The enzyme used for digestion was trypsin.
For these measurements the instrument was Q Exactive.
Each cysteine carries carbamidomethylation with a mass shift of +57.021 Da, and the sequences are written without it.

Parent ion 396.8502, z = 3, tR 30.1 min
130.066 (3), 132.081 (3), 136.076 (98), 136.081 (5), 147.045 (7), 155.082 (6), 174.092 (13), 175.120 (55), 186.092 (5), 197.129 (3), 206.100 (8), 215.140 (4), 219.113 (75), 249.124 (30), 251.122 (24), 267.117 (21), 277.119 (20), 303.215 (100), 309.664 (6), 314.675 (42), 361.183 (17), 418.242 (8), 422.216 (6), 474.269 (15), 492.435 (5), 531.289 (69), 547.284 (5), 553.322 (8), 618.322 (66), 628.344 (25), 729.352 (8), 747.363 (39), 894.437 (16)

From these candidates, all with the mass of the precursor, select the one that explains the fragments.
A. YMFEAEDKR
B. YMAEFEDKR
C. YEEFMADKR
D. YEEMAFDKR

YMFEAEDKR, listed as A. Counting the matched b and y ions gives 8 for A, 5 for B, 3 for C and 3 for D.

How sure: 99%
What each peak is: imm. Y = 136.076; y(1)+ = 175.120; internal FE-CO = 249.124; a(2)+ = 267.117; internal FE = 277.119; y(2)+ = 303.215; y(5)++ = 309.664; y(3)+ = 418.242; y(4)+ = 547.284; y(5)+ = 618.322; y(6)-H2O+ = 729.352; y(6)+ = 747.363; y(7)+ = 894.437